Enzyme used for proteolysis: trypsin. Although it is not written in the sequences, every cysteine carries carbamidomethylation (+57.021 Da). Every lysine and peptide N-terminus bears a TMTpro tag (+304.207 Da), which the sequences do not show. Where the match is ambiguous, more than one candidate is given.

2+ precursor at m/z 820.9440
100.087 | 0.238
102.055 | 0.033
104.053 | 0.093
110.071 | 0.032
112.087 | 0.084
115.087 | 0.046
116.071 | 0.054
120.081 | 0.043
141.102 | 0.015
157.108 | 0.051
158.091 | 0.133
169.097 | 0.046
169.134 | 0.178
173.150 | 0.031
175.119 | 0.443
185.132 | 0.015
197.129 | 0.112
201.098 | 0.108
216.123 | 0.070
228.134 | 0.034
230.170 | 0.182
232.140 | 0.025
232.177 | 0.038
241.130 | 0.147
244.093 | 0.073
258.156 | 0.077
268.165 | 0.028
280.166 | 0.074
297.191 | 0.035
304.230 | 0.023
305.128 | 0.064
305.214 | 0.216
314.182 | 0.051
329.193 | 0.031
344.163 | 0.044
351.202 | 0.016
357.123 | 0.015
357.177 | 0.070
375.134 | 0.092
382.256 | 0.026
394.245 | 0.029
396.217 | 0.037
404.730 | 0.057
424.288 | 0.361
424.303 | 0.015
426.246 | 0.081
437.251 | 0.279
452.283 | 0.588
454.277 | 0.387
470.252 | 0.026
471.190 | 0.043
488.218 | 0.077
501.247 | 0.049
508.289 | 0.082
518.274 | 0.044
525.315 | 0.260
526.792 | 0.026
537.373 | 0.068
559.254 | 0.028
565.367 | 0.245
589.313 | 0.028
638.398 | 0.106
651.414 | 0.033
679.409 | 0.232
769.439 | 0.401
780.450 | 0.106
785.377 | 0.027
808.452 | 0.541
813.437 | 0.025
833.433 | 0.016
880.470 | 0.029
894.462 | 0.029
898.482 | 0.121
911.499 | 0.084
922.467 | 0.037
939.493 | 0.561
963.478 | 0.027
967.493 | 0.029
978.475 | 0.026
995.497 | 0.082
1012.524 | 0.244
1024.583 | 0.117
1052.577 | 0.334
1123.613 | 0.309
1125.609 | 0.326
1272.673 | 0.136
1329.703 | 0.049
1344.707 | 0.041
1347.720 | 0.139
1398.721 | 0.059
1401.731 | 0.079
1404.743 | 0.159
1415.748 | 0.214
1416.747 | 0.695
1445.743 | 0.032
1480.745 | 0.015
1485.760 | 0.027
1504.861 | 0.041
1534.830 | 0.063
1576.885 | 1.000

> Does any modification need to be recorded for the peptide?
Yes. Present: oxidation on M10.

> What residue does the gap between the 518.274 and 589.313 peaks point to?
The difference is 71.039, which corresponds to alanine (A), residue mass 71.037.

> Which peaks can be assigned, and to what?
175.119: y1 +R
518.274: y4 +PVM(ox)
589.313: y5 +A
833.433: y7 +MI
452.283: b1 +F
565.367: b2 +L
679.409: b3 +N
808.452: b4 +E
939.493: b5 +M
1052.577: b6 +I
1123.613: b7 +A
157.108: y1-H2O
158.091: y1-NH3
258.156: y2-CH4SO
305.128: y2-NH3
454.277: y4-CH4SO
501.247: y4-NH3
525.315: y5-CH4SO
638.398: y6-CH4SO
769.439: y7-CH4SO
898.482: y8-CH4SO
1012.524: y9-CH4SO
1125.609: y10-CH4SO
922.467: b5-NH3
424.288: a1
537.373: a2
651.414: a3
911.499: a5
1024.583: a6
268.165: internal-APV
344.163: internal-PVM(ox)
357.123: internal-NEM-H2O
357.177: internal-LNE
375.134: internal-NEM
488.218: internal-LNEM
102.055: immonium E
104.053: immonium M
112.087: immonium R-NH3
120.081: immonium F
305.214: cleaved tag

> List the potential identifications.
FLNEMIAPVM(ox)R
Certainty: confident, 99%